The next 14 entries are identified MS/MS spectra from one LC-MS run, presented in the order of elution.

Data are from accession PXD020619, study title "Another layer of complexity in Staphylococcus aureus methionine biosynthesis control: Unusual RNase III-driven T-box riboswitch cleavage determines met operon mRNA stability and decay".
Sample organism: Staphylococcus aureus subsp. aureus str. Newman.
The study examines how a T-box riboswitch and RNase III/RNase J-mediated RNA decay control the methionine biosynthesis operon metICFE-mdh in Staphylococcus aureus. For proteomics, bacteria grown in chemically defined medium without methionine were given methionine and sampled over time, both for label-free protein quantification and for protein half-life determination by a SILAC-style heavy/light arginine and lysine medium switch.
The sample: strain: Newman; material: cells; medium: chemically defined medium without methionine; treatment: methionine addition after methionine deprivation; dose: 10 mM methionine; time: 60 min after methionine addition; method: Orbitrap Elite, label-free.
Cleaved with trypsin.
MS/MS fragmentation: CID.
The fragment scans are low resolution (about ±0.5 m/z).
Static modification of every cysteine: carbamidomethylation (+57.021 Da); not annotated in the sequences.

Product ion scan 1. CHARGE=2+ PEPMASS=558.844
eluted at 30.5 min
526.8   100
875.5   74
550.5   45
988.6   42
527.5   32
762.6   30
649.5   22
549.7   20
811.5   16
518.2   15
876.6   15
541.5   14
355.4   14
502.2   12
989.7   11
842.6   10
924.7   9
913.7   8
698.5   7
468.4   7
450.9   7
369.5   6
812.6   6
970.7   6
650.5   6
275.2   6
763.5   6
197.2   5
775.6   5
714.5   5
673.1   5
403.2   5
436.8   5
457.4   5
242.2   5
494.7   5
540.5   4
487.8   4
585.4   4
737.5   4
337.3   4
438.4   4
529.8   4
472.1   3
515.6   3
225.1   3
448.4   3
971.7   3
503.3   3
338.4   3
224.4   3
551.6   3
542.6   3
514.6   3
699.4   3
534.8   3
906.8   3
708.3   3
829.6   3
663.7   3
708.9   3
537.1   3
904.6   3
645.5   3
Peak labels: 275.2 = y3, 403.2 = y4, 502.2 = y5, 649.5 = y6, 762.6 = y7, 875.5 = y8, 438.4 = y8++, 988.6 = y9, 242.2 = b2, 355.4 = b3, 468.4 = b4, 714.5 = b6, 842.6 = b7, 913.7 = b8, 225.1 = b2-NH3, 337.3 = b3-H2O, 549.7 = prec-H2O++, 503.3 = y5 isotope, 650.5 = y6 isotope, 763.5 = y7 isotope, 876.6 = y8 isotope, 989.7 = y9 isotope
Proposed peptides:
1. KILLM(ox)VQAGK (prob. 0.99)
Molecular formula: C50H93N13O13S | Backbone bonds with an ion: 8 of 9 | Order not shown by the fragments: G9-K10

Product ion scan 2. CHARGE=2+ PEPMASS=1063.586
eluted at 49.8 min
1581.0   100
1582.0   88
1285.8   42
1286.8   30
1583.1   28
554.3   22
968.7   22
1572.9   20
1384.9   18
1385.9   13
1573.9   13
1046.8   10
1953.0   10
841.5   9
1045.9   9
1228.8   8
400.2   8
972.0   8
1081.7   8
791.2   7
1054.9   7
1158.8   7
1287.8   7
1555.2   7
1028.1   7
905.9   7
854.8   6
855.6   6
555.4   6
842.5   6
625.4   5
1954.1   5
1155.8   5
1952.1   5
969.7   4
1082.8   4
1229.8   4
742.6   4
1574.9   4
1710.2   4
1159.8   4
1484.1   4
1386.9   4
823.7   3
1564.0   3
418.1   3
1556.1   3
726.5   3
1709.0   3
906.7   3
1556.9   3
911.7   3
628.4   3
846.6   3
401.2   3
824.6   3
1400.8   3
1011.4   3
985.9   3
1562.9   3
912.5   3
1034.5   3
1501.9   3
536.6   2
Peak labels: 554.3 = y5, 726.5 = y7, 911.7 = y9, 968.7 = y10, 1081.7 = y11, 1228.8 = y12, 1285.8 = y13, 1384.9 = y14, 1581.0 = y16, 791.2 = y16++, 1709.0 = y17, 1028.1 = y20++, 418.1 = b4, 841.5 = b8, 1158.8 = b11, 1400.8 = b14, 1501.9 = b15, 1572.9 = b16, 1952.1 = b20, 1562.9 = y16-H2O, 1564.0 = y16-NH3, 400.2 = b4-H2O, 823.7 = b8-H2O, 555.4 = y5 isotope, 842.5 = b8 isotope, 969.7 = y10 isotope, 1082.8 = y11 isotope, 1159.8 = b11 isotope, 1229.8 = y12 isotope, 1286.8 = y13 isotope, 1385.9 = y14 isotope, 1573.9 = b16 isotope, 1582.0 = y16 isotope, 1710.2 = y17 isotope
Proposed peptides:
1. ANMTKPVVGFIGGQTAPPGKR (prob. 0.99)
Molecular formula: C94H156N28O26S | Backbone bonds with an ion: 13 of 20 | Order not shown by the fragments: N2-T4, P6-V7, G13-Q14, P17-K20

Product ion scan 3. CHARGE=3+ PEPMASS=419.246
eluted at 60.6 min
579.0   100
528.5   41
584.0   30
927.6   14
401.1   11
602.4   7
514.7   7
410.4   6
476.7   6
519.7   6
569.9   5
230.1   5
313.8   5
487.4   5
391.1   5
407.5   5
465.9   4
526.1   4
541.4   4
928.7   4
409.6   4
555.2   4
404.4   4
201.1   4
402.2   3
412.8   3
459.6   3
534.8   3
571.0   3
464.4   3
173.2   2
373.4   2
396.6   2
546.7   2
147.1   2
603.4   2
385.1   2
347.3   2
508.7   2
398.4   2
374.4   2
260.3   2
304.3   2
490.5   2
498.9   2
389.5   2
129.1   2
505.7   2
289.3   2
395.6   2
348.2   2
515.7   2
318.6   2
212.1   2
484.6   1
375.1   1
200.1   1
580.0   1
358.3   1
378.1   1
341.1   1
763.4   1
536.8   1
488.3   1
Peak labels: 147.1 = y1, 373.4 = y3, 487.4 = y4, 602.4 = y5, 927.6 = y8, 464.4 = y8++, 528.5 = y9++, 579.0 = y10++, 201.1 = b2, 541.4 = b5, 569.9 = y10-H2O++, 173.2 = a2, 488.3 = y4 isotope, 603.4 = y5 isotope, 928.7 = y8 isotope
Proposed peptides:
1. VTKPDIDNLIK (prob. 0.99)
Molecular formula: C56H98N14O18 | Backbone bonds with an ion: 8 of 10 | Order not shown by the fragments: P4-D5

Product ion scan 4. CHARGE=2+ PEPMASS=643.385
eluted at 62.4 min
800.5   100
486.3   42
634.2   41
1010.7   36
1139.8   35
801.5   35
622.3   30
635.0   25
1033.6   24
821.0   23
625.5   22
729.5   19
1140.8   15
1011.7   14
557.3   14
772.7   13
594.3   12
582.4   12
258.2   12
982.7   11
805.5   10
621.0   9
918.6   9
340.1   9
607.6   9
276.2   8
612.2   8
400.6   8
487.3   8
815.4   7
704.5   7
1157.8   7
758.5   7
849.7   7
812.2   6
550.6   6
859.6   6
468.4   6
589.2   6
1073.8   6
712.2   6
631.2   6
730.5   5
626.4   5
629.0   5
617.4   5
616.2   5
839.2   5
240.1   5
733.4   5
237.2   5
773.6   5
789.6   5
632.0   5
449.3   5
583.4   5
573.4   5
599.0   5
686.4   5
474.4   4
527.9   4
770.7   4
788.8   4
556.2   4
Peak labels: 276.2 = y2, 486.3 = y4, 557.3 = y5, 704.5 = y6, 582.4 = b5, 729.5 = b6, 800.5 = b7, 1010.7 = b9, 1139.8 = b10, 258.2 = y2-H2O, 468.4 = y4-H2O, 686.4 = y6-H2O, 634.2 = prec-H2O++, 487.3 = y4 isotope, 583.4 = b5 isotope, 730.5 = b6 isotope, 801.5 = b7 isotope, 1011.7 = b9 isotope, 1140.8 = b10 isotope
Proposed peptides:
1. RLLAQFAPIEK (prob. 0.99)
Molecular formula: C60H100N16O15 | Backbone bonds with an ion: 5 of 10 | Order not shown by the fragments: R1-Q5, P8-I9

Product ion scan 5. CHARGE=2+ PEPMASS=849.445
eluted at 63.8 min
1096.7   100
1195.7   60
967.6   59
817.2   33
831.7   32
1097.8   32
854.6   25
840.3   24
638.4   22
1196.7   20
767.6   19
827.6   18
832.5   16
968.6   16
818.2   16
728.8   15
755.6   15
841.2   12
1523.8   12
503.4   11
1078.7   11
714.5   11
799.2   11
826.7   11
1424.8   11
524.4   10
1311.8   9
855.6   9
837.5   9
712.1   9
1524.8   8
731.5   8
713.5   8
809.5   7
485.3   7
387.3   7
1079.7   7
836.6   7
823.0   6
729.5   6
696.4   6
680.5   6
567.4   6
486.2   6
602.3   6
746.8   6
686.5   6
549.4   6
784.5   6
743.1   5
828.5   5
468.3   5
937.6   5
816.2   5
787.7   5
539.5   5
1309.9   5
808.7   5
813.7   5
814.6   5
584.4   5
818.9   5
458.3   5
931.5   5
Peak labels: 387.3 = y3, 524.4 = y4, 638.4 = y5, 767.6 = y6, 854.6 = y7, 967.6 = y8, 1096.7 = y9, 1195.7 = y10, 712.1 = y12++, 755.6 = y13++, 799.2 = y14++, 503.4 = b5, 602.3 = b6, 731.5 = b7, 931.5 = b9, 1311.8 = b12, 1424.8 = b13, 1523.8 = b14, 836.6 = y7-H2O, 837.5 = y7-NH3, 1078.7 = y9-H2O, 485.3 = b5-H2O, 584.4 = b6-H2O, 713.5 = b7-H2O, 840.3 = prec-H2O++, 855.6 = y7 isotope, 968.6 = y8 isotope, 1079.7 = y9-H2O isotope, 1097.8 = y9 isotope, 1196.7 = y10 isotope, 1524.8 = b14 isotope
Proposed peptides:
1. TSSNLVEISENHLVR (prob. 0.99)
Molecular formula: C71H120N22O26 | Backbone bonds with an ion: 13 of 14 | Order not shown by the fragments: N4-L5

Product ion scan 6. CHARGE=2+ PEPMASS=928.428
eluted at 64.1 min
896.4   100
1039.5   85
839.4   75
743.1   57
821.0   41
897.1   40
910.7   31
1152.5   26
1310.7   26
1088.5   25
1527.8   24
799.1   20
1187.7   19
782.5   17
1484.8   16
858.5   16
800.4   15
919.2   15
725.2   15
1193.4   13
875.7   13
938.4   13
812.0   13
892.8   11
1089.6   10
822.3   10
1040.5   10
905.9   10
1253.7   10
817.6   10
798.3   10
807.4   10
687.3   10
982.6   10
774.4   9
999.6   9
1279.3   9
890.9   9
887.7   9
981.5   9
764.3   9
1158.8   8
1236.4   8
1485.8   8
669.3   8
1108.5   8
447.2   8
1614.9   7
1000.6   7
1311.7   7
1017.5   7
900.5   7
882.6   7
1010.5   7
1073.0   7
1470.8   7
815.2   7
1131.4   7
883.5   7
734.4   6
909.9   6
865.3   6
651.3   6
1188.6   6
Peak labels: 447.2 = y4, 725.2 = y6, 839.4 = y7, 938.4 = y8, 1039.5 = y9, 1152.5 = y10, 1253.7 = y11, 1310.7 = y12, 1470.8 = y13, 1527.8 = y14, 764.3 = y14++, 821.0 = y15++, 1017.5 = b10, 1131.4 = b11, 822.3 = y7-NH3, 812.0 = y15-H2O++, 687.3 = b7-NH3, 800.4 = b8-NH3, 900.5 = b9-H2O, 1040.5 = y9 isotope, 1311.7 = y12 isotope
Proposed peptides:
1. TNIGCGTITVNYDGENK (prob. 0.99)
Molecular formula: C76H122N22O30S | Backbone bonds with an ion: 11 of 16 | Order not shown by the fragments: T1-N2, Y12-D13, G14-K17

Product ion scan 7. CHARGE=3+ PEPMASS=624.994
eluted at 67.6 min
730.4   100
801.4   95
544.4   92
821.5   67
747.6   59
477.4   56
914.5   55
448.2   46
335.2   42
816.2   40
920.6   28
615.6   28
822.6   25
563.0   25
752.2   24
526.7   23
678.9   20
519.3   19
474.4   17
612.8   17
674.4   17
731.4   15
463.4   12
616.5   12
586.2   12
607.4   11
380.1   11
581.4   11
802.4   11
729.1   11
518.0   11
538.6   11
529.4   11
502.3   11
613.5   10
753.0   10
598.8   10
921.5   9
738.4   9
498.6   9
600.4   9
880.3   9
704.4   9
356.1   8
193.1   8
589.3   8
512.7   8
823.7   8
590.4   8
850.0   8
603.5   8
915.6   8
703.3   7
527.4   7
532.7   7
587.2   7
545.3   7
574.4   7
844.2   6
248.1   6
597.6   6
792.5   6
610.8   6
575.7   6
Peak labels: 674.4 = y5, 821.5 = y6, 920.6 = y7, 529.4 = y8++, 678.9 = y11++, 747.6 = y12++, 816.2 = y13++, 544.4 = y13+++, 380.1 = b3, 703.3 = b6, 477.4 = b8++, 526.7 = b9++, 600.4 = b10++, 729.1 = b12++, 850.0 = b14++, 822.6 = y6 isotope, 921.5 = y7 isotope
Proposed peptides:
1. IEHHSVLHVFEQLER (prob. 0.99)
Molecular formula: C84H129N25O24 | Backbone bonds with an ion: 10 of 14 | Order not shown by the fragments: I1-E2, S5-V6, E11-Q12, L13-E14

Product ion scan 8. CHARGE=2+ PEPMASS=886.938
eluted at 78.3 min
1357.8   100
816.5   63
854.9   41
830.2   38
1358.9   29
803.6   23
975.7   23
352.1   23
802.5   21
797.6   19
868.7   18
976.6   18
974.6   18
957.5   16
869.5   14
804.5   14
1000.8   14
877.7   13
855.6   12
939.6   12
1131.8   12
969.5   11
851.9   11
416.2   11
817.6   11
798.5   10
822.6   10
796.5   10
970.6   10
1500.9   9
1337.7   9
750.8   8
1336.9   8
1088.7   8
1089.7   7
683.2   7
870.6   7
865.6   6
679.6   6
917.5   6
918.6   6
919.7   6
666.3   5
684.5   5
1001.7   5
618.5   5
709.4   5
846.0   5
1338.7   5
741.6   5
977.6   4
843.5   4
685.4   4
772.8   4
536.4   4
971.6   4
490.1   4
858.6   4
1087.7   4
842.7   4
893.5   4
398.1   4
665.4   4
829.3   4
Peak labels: 618.5 = y6, 816.5 = y8, 1000.8 = y10, 1131.8 = y11, 1357.8 = y13, 679.6 = y13++, 830.2 = y16++, 416.2 = b5, 957.5 = b10, 398.1 = b5-H2O, 939.6 = b10-H2O, 817.6 = y8 isotope, 1001.7 = y10 isotope, 1358.9 = y13 isotope
Proposed peptides:
1. GGPGM(ox)PEMLAPTSSIVGR (prob. 0.90)
Molecular formula: C74H125N21O25S2 | Backbone bonds with an ion: 6 of 17 | Order not shown by the fragments: P3-M5, P6-E7, L9-A10, P11-T12, S13-R18

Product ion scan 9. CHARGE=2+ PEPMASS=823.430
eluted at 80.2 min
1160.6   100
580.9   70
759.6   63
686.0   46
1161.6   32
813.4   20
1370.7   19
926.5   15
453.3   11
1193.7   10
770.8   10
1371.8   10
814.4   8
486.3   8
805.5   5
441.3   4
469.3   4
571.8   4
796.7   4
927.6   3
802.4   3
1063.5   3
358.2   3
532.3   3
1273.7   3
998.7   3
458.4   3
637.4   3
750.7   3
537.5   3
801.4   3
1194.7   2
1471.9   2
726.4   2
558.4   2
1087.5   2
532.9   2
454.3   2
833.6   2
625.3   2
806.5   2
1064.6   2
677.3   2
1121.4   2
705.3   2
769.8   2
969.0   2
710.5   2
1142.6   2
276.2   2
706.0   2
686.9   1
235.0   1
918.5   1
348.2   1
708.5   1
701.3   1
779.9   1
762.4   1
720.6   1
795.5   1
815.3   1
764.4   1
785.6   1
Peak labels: 453.3 = y3, 726.4 = y6, 813.4 = y7, 926.5 = y8, 1063.5 = y9, 532.3 = y9++, 1160.6 = y10, 580.9 = y10++, 1273.7 = y11, 637.4 = y11++, 1370.7 = y12, 686.0 = y12++, 759.6 = y13++, 486.3 = b4, 1193.7 = b11, 1471.9 = b13, 571.8 = y10-H2O++, 469.3 = b4-NH3, 458.4 = a4, 805.5 = a7, 454.3 = y3 isotope, 927.6 = y8 isotope, 1064.6 = y9 isotope, 1161.6 = y10 isotope, 1194.7 = b11 isotope, 1371.8 = y12 isotope
Proposed peptides:
1. KFPIPHISTGDMFR (prob. 0.99)
Molecular formula: C76H116N20O19S | Backbone bonds with an ion: 10 of 13 | Order not shown by the fragments: T9-D11, M12-F13

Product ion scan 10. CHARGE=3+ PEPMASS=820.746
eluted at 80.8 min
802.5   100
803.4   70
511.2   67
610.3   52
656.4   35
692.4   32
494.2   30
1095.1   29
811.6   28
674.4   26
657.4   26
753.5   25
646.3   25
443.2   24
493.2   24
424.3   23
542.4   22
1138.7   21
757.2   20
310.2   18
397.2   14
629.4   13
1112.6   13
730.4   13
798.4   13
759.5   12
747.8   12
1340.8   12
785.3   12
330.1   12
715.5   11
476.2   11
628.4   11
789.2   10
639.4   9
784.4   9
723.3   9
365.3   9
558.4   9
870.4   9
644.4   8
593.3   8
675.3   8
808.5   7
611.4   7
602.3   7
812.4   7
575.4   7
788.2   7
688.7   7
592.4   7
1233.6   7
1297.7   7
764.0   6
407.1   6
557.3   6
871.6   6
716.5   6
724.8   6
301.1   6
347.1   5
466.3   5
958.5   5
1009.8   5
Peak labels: 602.3 = y5, 715.5 = y6, 958.5 = y8, 610.3 = y10++, 784.4 = y13++, 1095.1 = y19++, 730.4 = y19+++, 1138.7 = y20++, 759.5 = y20+++, 656.4 = b7, 644.4 = y11-H2O++, 628.4 = a7, 716.5 = y6 isotope
Proposed peptides:
1. IASPSSITHFNSLM(ox)NEIQNNVK (prob. 0.90)
Molecular formula: C105H170N30O36S | Backbone bonds with an ion: 8 of 21 | Order not shown by the fragments: I1-A2, P4-I7, T8-H9, F10-S12, L13-M14, N15-E16, Q18-K22

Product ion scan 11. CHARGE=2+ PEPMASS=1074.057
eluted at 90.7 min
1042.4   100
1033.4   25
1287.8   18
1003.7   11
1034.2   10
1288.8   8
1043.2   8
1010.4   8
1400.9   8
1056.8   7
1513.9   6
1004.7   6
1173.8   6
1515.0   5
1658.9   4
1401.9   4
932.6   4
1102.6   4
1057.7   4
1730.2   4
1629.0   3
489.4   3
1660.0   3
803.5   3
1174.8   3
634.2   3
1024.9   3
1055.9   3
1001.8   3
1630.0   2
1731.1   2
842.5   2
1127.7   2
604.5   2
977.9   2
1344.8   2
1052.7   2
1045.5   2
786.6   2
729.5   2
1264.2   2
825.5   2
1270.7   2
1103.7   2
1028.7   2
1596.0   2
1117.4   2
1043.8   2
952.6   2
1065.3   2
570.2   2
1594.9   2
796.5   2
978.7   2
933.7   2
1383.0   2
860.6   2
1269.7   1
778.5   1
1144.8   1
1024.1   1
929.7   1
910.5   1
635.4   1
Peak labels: 489.4 = y4, 604.5 = y5, 803.5 = y7, 932.6 = y8, 1003.7 = y9, 1102.6 = y10, 1173.8 = y11, 1287.8 = y12, 1045.5 = b9, 1344.8 = b12, 1658.9 = b15, 786.6 = y7-NH3, 842.5 = b7-H2O, 1127.7 = b10-NH3, 933.7 = y8 isotope, 1004.7 = y9 isotope, 1103.7 = y10 isotope, 1174.8 = y11 isotope, 1288.8 = y12 isotope, 1660.0 = b15 isotope
Proposed peptides:
1. (ac)-M(ox)NKTDLVNAVAEQADLTKK (prob. 0.90)
Molecular formula: C90H155N25O33S | Backbone bonds with an ion: 8 of 18 | Order not shown by the fragments: M1-V7, Q13-A14, L16-K19

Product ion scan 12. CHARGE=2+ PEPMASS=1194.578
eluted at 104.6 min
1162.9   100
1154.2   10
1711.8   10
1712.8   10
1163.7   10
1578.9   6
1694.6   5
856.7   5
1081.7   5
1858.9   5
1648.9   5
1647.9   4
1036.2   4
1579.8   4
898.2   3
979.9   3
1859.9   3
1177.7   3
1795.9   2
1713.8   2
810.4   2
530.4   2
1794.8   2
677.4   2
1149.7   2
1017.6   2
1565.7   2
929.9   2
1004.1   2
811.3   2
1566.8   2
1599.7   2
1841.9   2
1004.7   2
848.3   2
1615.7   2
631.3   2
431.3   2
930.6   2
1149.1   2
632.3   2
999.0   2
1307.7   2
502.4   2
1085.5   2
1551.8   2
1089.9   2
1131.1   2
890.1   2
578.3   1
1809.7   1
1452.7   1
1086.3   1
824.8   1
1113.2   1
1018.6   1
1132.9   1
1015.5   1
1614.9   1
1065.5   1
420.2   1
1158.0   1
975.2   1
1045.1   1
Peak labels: 810.4 = y7, 1081.7 = y9, 1711.8 = y15, 856.7 = y15++, 1858.9 = y16, 929.9 = y16++, 1036.2 = y18++, 530.4 = b5, 677.4 = b6, 1307.7 = b12, 1578.9 = b14, 1694.6 = y15-NH3, 1579.8 = b14 isotope, 1712.8 = y15 isotope, 1859.9 = y16 isotope
Proposed peptides:
1. FAVLVFPGSNCDRDM(ox)FNAAIK (prob. 0.90)
Molecular formula: C106H162N28O31S2 | Backbone bonds with an ion: 5 of 20 | Order not shown by the fragments: F1-V3, L4-V5, P7-D12, R13-D14, M15-K21

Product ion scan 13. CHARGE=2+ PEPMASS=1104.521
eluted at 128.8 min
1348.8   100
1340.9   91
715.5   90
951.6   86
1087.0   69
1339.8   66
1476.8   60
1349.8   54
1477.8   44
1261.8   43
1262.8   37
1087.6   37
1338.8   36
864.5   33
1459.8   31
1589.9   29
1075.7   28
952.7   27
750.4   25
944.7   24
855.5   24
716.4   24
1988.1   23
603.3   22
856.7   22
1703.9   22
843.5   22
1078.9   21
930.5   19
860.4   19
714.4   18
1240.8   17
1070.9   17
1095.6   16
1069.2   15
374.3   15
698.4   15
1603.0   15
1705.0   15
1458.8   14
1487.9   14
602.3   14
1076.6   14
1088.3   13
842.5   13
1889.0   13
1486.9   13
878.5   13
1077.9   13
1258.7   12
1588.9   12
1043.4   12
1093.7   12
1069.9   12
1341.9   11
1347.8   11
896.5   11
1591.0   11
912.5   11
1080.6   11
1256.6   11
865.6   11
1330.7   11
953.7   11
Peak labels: 374.3 = y4, 603.3 = y6, 750.4 = y7, 864.5 = y8, 951.6 = y9, 1261.8 = y11, 1348.8 = y12, 1476.8 = y13, 1589.9 = y14, 1703.9 = y15, 860.4 = b7, 1080.6 = y10-H2O, 1330.7 = y12-H2O, 1459.8 = y13-NH3, 602.3 = b5-NH3, 714.4 = b6-H2O, 715.5 = b6-NH3, 842.5 = b7-H2O, 930.5 = b8-NH3, 1889.0 = b16-NH3, 843.5 = b7-NH3 or y15-H2O++, 1458.8 = b12 or y13-H2O, 1095.6 = prec-H2O++, 716.4 = b6-NH3 isotope, 865.6 = y8 isotope, 952.7 = y9 isotope, 1262.8 = y11 isotope, 1349.8 = y12 isotope, 1477.8 = y13 isotope, 1591.0 = y14 isotope, 1705.0 = y15 isotope
Proposed peptides:
1. QFNDNLQSYFSNFTQAVGK (prob. 0.99)
Molecular formula: C99H142N26O32 | Backbone bonds with an ion: 10 of 18 | Order not shown by the fragments: Q1-D4, Y9-F10, T14-Q15, A16-K19

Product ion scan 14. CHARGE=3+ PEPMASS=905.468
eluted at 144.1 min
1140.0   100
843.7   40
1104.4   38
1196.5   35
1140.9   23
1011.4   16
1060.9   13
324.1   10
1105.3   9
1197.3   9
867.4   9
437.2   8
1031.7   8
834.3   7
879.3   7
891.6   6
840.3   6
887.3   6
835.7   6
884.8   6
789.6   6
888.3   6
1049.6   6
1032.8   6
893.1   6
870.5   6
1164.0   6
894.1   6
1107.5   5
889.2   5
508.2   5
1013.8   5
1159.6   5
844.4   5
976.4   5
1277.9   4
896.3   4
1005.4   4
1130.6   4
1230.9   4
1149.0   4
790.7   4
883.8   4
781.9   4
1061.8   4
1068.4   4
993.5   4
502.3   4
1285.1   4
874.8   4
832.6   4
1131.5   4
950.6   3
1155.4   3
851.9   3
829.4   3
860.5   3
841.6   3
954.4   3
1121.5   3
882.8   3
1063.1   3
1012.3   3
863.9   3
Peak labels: 502.3 = y4, 789.6 = y7, 1031.7 = y9, 1159.6 = y10, 1230.9 = y11, 1011.4 = y18++, 1060.9 = y19++, 1104.4 = y20++, 1140.0 = y21++, 1196.5 = y22++, 843.7 = y23+++, 867.4 = y24+++, 324.1 = b3, 437.2 = b4, 508.2 = b5, 790.7 = y7 isotope, 1032.8 = y9 isotope
Proposed peptides:
1. DAHIASVNIDFTEAAKEITGELIEK (prob. 0.99)
Molecular formula: C119H192N30O42 | Backbone bonds with an ion: 12 of 24 | Order not shown by the fragments: N8-A14, E17-I18, T19-E21, L22-K25